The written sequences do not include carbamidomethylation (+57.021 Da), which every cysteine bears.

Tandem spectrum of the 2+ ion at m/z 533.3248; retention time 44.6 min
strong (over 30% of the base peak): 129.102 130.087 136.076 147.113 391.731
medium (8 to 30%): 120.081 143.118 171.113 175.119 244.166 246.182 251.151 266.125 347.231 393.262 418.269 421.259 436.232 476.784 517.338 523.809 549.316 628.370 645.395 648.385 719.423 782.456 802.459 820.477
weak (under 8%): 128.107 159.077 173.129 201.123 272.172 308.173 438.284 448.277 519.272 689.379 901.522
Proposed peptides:
#1 LGLHQVATVK: 99%
Modified residues: none; Elemental formula: C48H84N14O13; Intensity explained: 82%; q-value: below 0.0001; Observed mass: 1064.635 Da; Order taken from the database: none
Explained peaks:
ion	m/z
y1	147.113
y1-H2O	129.102
y1-NH3	130.087
y7(2+)	391.731
y6	645.395
y7	782.456
b8-H2O	802.459
y9(2+)	476.784
b5	549.316
y2	246.182
b6	648.385
b7	719.423
b8	820.477
b2	171.113
a4	393.262
y4	418.269
b4	421.259
y5	517.338
HQ internal	266.125
y6-NH3	628.370
a2	143.118
y3	347.231
LH internal	251.151
GLHQ internal	436.232
y8(2+)	448.277
TV-CO internal	173.129
TV internal	201.123
b9-H2O	901.522
GLH internal	308.173

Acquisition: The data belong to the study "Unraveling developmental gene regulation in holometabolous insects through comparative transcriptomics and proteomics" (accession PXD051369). Taxon: Bombyx mori. The protease here was trypsin. Recorded with HCD fragmentation (instrument: Orbitrap Exploris 480).